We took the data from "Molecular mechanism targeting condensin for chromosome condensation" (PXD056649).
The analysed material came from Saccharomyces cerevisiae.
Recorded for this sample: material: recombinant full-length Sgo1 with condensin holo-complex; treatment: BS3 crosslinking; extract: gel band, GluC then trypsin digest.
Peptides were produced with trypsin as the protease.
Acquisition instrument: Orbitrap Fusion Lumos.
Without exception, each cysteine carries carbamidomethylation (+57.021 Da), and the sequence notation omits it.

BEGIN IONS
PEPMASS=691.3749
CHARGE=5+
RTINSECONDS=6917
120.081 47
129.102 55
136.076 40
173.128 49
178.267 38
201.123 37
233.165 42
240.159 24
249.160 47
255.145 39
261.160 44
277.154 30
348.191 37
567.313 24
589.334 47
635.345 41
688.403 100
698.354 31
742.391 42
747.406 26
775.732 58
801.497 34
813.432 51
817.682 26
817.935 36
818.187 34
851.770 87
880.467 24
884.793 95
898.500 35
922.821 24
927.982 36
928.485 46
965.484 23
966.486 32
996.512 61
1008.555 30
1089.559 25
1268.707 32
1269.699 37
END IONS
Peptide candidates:
* YIALQVIVDIFSVHGNTVVDGEGKVDSISLHK, 90%
Mods: none; Chemical formula: C156H250N40O48; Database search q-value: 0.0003; Observed mass: 3451.838 Da; Residues whose order the peaks leave open: Y1-I2, L4-Q5, S12-V13, G15-V18, V19-D20, G21-K24, V25-K32
Fragment assignments:
| m/z | ion |
|---|---|
| 898.500 | y8 |
| 635.345 | y12++ |
| 742.391 | y14++ |
| 927.982 | y18++ |
| 996.512 | y19++ |
| 1089.559 | y21++ |
| 775.732 | y22+++ |
| 813.432 | y23+++ |
| 851.770 | y24+++ |
| 884.793 | y25+++ |
| 277.154 | b2 |
| 348.191 | b3 |
| 589.334 | b5 |
| 688.403 | b6 |
| 129.102 | y1-H2O |
| 249.160 | a2 |
| 173.128 | internal TV-CO |
| 201.123 | internal TV |
| 233.165 | internal IF-CO |
| 261.160 | internal IF |
| 120.081 | Imm-F |
| 136.076 | Imm-Y |
| 928.485 | y18++ M+1 |